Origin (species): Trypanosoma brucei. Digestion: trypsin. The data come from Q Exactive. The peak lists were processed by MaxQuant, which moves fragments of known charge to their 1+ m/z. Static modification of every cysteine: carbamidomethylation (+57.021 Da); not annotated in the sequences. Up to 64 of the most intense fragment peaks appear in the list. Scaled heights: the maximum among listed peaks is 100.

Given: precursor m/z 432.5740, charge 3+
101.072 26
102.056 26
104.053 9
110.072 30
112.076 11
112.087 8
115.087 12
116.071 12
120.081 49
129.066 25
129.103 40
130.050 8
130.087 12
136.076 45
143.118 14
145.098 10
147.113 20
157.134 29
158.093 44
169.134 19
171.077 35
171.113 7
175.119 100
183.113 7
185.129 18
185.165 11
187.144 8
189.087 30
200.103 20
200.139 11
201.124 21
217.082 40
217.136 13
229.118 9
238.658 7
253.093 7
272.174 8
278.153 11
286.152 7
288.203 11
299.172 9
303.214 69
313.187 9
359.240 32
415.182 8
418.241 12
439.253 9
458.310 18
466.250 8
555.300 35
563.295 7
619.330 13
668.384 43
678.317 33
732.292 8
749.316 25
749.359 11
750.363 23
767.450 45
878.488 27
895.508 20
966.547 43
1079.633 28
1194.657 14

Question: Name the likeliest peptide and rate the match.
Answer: TDLAQVIHDKR
ID confidence: 99%

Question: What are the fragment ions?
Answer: 175.119 -> y1, 303.214 -> y2, 418.241 -> y3, 555.300 -> y4, 278.153 -> y4^2, 668.384 -> y5, 767.450 -> y6, 895.508 -> y7, 966.547 -> y8, 1079.633 -> y9, 1194.657 -> y10, 217.082 -> b2, 158.093 -> y1-NH3, 439.253 -> y7-H2O^2, 189.087 -> a2, 157.134 -> int(LA-CO), 185.129 -> int(LA), 200.103 -> int(AQ), 201.124 -> int(DL-CO), 229.118 -> int(DL), 253.093 -> int(HD), 299.172 -> int(AQV), 313.187 -> int(LAQ), 101.072 -> imm(Q), 110.072 -> imm(H), 112.087 -> imm(R-NH3)

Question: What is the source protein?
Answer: Mitogen-activated protein kinase, putative (Tb08.10J17.560, Q580Z7), residues 117 to 127.

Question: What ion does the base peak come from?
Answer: At m/z 175.119 the ion is y1, which denotes the last residue (R), charge 1+.